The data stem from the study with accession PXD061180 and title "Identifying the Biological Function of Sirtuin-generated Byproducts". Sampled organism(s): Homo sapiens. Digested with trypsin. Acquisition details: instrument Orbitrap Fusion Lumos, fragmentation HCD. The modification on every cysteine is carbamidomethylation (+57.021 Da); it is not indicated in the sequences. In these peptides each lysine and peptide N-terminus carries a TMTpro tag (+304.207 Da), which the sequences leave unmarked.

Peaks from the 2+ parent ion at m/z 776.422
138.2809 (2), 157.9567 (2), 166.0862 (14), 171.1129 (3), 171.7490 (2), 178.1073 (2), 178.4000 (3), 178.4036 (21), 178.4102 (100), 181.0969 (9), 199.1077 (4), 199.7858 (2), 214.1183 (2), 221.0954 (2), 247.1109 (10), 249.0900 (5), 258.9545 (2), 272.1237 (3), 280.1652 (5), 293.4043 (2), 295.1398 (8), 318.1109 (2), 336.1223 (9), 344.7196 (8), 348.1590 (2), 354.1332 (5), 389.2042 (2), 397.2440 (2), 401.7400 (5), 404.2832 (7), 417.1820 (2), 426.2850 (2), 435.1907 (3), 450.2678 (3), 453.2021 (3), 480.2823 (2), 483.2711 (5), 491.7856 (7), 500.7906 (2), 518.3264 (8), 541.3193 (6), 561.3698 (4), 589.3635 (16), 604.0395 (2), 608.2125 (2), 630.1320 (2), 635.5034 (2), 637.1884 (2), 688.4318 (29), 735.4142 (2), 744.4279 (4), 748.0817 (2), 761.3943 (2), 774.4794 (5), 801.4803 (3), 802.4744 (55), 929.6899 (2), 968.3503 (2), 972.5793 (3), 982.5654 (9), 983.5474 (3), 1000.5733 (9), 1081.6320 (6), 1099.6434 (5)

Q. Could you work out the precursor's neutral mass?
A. M = (m/z − 1.00728) × 2 = 1550.829 Da.

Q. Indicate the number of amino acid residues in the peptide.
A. 12 residues.

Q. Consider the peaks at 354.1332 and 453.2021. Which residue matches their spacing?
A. The residue mass of valine (V) is 99.0684, which matches the gap of 99.0689.

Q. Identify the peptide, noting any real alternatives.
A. VNAVNPTVVM(ox)TS
Probability correct: 0.99

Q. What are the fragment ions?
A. 354.1332 = y3, 453.2021 = y4, 404.2832 = b1, 518.3264 = b2, 589.3635 = b3, 688.4318 = b4, 802.4744 = b5, 1000.5733 = b7, 1099.6434 = b8, 336.1223 = y3-H2O, 389.2042 = y4-CH4SO, 435.1907 = y4-H2O, 982.5654 = b7-H2O, 983.5474 = b7-NH3, 1081.6320 = b8-H2O, 561.3698 = a3, 774.4794 = a5, 972.5793 = a7, 744.4279 = precursor-CH4SO++, 348.1590 = VM(ox)T internal, 397.2440 = PTVV internal

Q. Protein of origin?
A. L-xylulose reductase (DCXR, Q7Z4W1), residues 174 to 185.

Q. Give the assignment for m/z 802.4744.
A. Peak m/z 802.4744 -> b5: the first 5 residues (VNAVN), charge 1+.

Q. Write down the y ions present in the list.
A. y3 and y4.

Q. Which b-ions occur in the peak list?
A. b1, b2, b3, b4, b5, b7 and b8.